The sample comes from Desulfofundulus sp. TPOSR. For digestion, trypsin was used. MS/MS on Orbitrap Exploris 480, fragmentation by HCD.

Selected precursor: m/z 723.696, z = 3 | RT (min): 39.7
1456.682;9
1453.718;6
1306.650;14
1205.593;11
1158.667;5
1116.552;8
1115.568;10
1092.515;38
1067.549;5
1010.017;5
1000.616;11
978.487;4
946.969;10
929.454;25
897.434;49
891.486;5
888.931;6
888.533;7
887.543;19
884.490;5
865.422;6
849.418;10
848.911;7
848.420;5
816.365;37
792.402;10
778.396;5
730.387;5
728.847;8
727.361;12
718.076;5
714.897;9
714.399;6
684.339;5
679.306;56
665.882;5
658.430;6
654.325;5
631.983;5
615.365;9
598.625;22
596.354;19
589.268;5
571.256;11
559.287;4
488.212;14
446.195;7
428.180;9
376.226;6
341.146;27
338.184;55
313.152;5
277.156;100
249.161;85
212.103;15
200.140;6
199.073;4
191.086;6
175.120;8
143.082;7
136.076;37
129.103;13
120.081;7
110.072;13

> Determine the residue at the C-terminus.
Arginine [R].

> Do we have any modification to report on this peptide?
The answer is no.

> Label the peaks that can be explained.
110.072 imm(H)
120.081 imm(F)
136.076 imm(Y)
175.120 y1
212.103 int PN
249.161 a2
277.156 b2
338.184 y2
341.146 int PNE
376.226 b3
589.268 int PNEFT
598.625 y14+++
679.306 y5
727.361 y11++
816.365 y6
848.911 y13++
849.418 y13++ isotope
897.434 y14++
929.454 y7
946.969 y15++
1092.515 y8
1205.593 y9
1306.650 y10
1453.718 y11

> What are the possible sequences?
IYVPNEFTIYLHPEDYR
Confidence: almost certain, 99%